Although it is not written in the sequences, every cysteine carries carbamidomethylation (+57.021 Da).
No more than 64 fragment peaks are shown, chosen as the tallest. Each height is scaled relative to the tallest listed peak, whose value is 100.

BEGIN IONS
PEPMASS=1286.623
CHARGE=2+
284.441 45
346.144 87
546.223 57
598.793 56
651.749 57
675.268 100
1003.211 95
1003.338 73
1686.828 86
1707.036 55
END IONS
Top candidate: not identified

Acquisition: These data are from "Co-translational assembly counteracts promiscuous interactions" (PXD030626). The biological source of the sample is Saccharomyces cerevisiae. Conditions of this sample: material: affinity pull-down eluate. The digest was prepared with trypsin. Acquisition was done on Orbitrap Fusion Lumos. Fragment m/z values are singly charged equivalents where a charge could be assigned, and as recorded otherwise.